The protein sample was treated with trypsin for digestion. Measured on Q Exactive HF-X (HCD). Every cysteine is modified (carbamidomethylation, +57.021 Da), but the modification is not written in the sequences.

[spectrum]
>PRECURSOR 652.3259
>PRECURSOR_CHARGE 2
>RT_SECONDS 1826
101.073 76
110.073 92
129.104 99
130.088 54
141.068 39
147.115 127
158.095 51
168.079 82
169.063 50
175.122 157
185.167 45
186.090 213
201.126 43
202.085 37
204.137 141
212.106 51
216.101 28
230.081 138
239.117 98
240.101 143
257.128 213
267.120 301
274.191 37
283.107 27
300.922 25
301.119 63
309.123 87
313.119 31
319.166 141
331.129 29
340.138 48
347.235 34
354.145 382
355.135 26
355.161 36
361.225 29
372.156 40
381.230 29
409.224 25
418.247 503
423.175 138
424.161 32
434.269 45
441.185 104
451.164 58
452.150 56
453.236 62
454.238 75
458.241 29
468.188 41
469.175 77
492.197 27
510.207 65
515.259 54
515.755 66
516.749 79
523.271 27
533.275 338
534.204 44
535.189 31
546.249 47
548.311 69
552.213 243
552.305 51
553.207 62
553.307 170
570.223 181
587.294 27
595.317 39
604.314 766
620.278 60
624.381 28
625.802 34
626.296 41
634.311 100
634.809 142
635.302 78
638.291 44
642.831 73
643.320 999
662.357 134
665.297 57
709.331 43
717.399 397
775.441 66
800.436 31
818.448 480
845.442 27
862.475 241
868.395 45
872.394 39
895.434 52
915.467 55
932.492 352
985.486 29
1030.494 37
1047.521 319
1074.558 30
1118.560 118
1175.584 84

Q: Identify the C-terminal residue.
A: Arginine (R).

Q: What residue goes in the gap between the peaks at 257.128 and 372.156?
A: Gap: 115.028 | Match: asparagine (N) with deamidation | Residue mass: 115.027

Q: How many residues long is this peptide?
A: Its length is 13 residues.

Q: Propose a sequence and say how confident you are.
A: QGAN[Deamidated]NTLADGSVR
Conf.: almost certain, 99%
Next best: n/a

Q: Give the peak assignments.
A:
175.122: y1
274.191: y2
361.225: y3
418.247: y4
533.275: y5
604.314: y6
717.399: y7
818.448: y8
932.492: y9
1047.521: y10
1118.560: y11
1175.584: y12
186.090: b2
257.128: b3
372.156: b4
515.259: y5-H2O
800.436: y8-H2O
915.467: y9-NH3
458.241: y9-NH3++
1030.494: y10-NH3
515.755: y10-NH3++
168.079: b2-H2O
169.063: b2-NH3
239.117: b3-H2O
240.101: b3-NH3
354.145: b4-H2O
468.188: b5-H2O
469.175: b5-NH3
570.223: b6-NH3
868.395: b9-H2O
101.073: a1
158.095: a2
643.320: p-H2O++
202.085: internal N[Deamidated]N-CO
216.101: internal NT
230.081: internal N[Deamidated]N
301.119: internal AN[Deamidated]N
313.119: internal N[Deamidated]NT-H2O
331.129: internal N[Deamidated]NT

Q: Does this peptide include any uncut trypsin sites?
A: No, none.

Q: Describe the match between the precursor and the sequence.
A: Against the calculated m/z of 652.3155, the error is +16.0 ppm.

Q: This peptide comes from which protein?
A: Probable cadmium-transporting ATPase (CNY62_07140, A0A1D2KXA6, Brochothrix thermosphacta), residues 448 to 460 (not unique: other genes encoding it, 1).